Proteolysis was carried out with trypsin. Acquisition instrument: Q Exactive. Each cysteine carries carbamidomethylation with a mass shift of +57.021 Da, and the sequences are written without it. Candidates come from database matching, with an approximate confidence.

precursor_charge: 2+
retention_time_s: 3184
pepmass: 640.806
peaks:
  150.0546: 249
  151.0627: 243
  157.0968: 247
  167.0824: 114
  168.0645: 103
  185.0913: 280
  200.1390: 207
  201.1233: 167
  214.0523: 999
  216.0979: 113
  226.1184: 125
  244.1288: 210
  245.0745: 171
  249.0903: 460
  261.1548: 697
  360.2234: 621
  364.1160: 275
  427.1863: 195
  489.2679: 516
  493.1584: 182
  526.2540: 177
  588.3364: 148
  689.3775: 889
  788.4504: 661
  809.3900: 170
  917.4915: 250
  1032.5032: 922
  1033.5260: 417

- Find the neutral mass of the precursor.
  1279.597 Da [(m/z − 1.00728) × 2].

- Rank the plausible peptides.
  TM[+15.9949]DEVTVEVNK
Assignment confidence: almost certain
Other possibilities: none

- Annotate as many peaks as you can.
  689.3775 -> y6+; 261.1548 -> y2+; 788.4504 -> y7+; 360.2234 -> y3+; 489.2679 -> y4+; 249.0903 -> b2+; 185.0913 -> b2-CH4SO+; 364.1160 -> b3+; 917.4915 -> y8+; 244.1288 -> y2-NH3+; 493.1584 -> b4+; 245.0745 -> int(DE); 201.1233 -> int(VT); 588.3364 -> y5+

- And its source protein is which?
  C4-dicarboxylate-binding periplasmic protein DctP (dctP, Q9HU18), residues 259 to 269.